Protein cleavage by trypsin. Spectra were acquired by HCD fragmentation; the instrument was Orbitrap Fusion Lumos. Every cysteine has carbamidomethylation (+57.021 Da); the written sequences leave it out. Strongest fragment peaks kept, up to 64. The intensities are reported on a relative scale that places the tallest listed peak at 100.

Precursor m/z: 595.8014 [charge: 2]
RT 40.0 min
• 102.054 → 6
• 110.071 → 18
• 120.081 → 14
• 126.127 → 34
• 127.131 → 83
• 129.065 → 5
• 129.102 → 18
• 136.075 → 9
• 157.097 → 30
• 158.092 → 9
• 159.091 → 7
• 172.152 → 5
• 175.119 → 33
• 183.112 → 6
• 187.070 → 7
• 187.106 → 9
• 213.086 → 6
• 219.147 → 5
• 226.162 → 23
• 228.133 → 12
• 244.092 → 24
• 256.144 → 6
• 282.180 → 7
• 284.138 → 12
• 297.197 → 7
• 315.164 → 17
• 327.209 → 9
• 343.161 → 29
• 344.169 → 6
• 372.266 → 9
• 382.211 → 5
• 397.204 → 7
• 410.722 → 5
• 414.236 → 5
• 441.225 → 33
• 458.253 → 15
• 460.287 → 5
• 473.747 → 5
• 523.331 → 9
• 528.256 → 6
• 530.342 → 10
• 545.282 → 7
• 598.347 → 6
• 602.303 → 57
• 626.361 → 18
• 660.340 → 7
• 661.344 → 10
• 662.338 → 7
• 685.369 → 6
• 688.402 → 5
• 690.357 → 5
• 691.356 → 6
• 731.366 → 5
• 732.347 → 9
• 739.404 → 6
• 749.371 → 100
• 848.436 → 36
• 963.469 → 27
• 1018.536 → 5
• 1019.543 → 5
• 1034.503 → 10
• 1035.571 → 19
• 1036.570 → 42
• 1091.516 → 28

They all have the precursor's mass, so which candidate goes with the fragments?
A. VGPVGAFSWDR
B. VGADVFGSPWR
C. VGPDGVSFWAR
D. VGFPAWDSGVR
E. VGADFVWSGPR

The answer is B.

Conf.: confident
Fragment matches:
Imm-F: 120.081
GA internal: 129.065
a2: 129.102
b2: 157.097
y1-17: 158.092
Imm-W: 159.091
y1: 175.119
AD internal: 187.070
b3: 228.133
GAD internal: 244.092
PW-28 internal: 256.144
PW internal: 284.138
a4: 315.164
b4: 343.161
y2-17: 344.169
y3-17: 441.225
y3: 458.253
y4-17: 528.256
y4: 545.282
y5: 602.303
y6-18: 731.366
y6-17: 732.347
y6: 749.371
y7: 848.436
y8: 963.469
y9: 1034.503
y10: 1091.516